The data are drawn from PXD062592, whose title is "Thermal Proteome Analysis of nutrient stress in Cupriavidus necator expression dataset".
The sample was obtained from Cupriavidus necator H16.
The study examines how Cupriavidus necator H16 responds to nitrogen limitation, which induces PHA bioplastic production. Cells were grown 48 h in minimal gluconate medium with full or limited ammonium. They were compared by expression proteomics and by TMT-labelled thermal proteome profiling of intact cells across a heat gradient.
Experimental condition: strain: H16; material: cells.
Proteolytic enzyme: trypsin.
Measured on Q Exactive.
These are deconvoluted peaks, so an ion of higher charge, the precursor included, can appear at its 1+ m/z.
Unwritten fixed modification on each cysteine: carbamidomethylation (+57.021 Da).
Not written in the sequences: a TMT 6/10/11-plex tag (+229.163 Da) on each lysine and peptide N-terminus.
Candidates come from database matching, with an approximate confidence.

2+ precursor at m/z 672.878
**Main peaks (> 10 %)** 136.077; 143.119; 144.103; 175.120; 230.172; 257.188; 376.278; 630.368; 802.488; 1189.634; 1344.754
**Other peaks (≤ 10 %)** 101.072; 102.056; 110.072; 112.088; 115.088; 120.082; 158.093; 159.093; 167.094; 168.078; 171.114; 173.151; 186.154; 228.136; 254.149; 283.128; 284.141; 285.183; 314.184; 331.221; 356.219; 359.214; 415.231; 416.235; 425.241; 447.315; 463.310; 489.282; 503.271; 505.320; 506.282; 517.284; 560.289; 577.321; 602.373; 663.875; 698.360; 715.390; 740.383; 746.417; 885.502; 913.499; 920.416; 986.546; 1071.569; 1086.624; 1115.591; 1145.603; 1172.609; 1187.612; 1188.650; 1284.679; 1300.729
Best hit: EGTLPWTGVR (very strong)
Mods: only the fixed ones
Molecular formula: C58[13C]4H98N15[15N]O17
Cleavages seen: 7 of 9
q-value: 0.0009
Residues whose order the peaks leave open: P5-W6, T7-G8
Peaks accounted for: {"y1": 175.12, "y6": 715.39, "y9": 986.55, "b1": 359.21, "b2": 416.24, "b3": 517.28, "b4": 630.37, "b6": 913.50, "b8": 1071.57, "y1-NH3": 158.09, "y3-NH3": 314.18, "y4-NH3": 415.23, "y6-NH3": 698.36, "a1": 331.22, "a4": 602.37, "a6": 885.50, "parent-H2O²⁺": 663.88, "parent": 1344.75, "imm(E)": 102.06, "imm(R-NH3)": 112.09, "imm(W)": 159.09, "cleaved tag": 230.17}